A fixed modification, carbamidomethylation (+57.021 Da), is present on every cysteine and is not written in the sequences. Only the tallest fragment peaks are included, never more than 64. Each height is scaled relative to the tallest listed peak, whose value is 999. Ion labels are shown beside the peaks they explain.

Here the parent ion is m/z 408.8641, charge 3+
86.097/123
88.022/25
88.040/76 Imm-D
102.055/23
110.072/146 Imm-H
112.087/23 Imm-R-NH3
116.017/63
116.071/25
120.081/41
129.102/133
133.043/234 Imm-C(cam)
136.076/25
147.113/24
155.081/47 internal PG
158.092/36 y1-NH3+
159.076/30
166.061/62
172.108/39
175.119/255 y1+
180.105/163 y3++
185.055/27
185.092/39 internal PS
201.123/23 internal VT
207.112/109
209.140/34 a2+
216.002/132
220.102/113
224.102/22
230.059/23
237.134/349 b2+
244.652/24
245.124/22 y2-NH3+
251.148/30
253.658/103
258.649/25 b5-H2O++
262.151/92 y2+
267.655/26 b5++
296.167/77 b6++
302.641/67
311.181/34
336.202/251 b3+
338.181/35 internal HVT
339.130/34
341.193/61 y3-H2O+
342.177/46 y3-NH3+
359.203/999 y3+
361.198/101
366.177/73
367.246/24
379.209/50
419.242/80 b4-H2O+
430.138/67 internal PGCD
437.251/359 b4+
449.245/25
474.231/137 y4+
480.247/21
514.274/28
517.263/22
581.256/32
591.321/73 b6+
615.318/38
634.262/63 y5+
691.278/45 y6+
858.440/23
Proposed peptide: VHVTPGCDPSR [high]
Calculated monoisotopic mass: 1223.5717 Da
Mass error: -1.0 ppm
Bond coverage: 9 of 10
Precursor neutral mass: 1223.570 Da
Order not fixed by the main ion series: V1-H2

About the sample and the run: Origin (species): Echinococcus multilocularis. Sample conditions: material: metacestode vesicle tissue; method: nanoLC C18, Q Exactive, data-dependent label-free. Digested with trypsin. The peptide ions were fragmented by HCD.